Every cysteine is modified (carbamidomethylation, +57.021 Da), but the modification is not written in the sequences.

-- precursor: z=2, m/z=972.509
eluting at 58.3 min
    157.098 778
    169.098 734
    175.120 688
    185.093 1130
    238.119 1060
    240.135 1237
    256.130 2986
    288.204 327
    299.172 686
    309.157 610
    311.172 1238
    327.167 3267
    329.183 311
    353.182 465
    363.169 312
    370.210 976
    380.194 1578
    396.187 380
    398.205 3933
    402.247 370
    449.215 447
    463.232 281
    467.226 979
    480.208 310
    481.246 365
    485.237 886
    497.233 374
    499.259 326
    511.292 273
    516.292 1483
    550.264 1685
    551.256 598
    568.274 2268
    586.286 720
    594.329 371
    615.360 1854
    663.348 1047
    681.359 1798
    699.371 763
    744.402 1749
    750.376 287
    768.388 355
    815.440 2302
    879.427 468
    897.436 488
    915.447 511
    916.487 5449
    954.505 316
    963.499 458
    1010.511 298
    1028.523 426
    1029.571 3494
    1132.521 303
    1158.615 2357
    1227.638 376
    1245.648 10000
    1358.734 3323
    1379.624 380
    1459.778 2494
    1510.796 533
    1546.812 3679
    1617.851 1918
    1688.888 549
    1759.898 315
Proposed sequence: SPAAASTISEITAEVNNLR
Estimated probability: 99%
Alternatives: none found
Mods: none
Molecular formula: C81H138N24O31
Calculated mass: 1942.9960 Da
Intensity explained: 88%
Bonds covered: 17 of 18
Observed mass: 1943.003 Da
Residues whose order the peaks leave open: S1-P2
Interpreted peaks:
157.098 → a_2+
169.098 → internal-PA
175.120 → y_1+
185.093 → b_2+
238.119 → b_3-H2O+
240.135 → internal-PAA
256.130 → b_3+
288.204 → y_2+
299.172 → a_4+
309.157 → b_4-H2O+
311.172 → internal-PAAA
327.167 → b_4+
370.210 → a_5+
380.194 → b_5-H2O+
398.205 → b_5+
402.247 → y_3+
467.226 → b_6-H2O+
485.237 → b_6+
499.259 → y_4-NH3+
516.292 → y_4+
568.274 → b_7-H2O+
586.286 → b_7+
615.360 → y_5+
681.359 → b_8-H2O+
699.371 → b_8+
744.402 → y_6+
768.388 → b_9-H2O+
815.440 → y_7+
897.436 → b_10-H2O+
915.447 → b_10+
916.487 → y_8+
963.499 → prec-H2O++
1010.511 → b_11-H2O+
1028.523 → b_11+
1029.571 → y_9+
1158.615 → y_10+
1227.638 → y_11-H2O+
1245.648 → y_11+
1358.734 → y_12+
1459.778 → y_13+
1546.812 → y_14+
1617.851 → y_15+
1688.888 → y_16+

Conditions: Sampled organism(s): Homo sapiens. The method of fragmentation was HCD.